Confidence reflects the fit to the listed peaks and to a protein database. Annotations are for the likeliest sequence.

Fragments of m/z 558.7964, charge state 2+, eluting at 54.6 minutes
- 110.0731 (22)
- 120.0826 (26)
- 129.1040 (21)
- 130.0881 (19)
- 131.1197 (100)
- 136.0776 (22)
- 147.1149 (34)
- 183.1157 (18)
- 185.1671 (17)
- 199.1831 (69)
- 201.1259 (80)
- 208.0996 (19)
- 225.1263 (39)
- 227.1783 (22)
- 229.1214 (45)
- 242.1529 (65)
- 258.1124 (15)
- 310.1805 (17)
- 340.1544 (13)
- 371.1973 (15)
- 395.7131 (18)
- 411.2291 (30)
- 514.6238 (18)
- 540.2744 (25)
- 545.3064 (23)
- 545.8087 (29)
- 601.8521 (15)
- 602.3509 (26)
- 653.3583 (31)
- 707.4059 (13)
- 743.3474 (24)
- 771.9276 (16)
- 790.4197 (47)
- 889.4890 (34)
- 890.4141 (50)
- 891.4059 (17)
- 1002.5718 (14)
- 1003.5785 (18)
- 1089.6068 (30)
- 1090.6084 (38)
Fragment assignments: 120.0826 is immonium F | 129.1040 is y1-H2O | 130.0881 is y1-NH3 | 136.0776 is immonium Y | 147.1149 is y1 | 199.1831 is a2 | 227.1783 is b2 | 743.3474 is y6 | 890.4141 is y7
Putative IDs: {"LLFGDYNFK": 0.90}
Monoisotopic mass: 1115.5651 Da; Precursor mass error: +11.7 ppm; Backbone bonds with an ion: 3 of 8; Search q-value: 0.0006; Order not shown by the fragments: G4-F8

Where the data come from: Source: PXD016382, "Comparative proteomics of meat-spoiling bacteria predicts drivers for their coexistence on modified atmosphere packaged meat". Conditions of this sample: material: bacterial cells; medium: meat simulation medium; time: exponential growth phase. The peptides result from digestion with trypsin. Instrument: Q Exactive HF-X, HCD.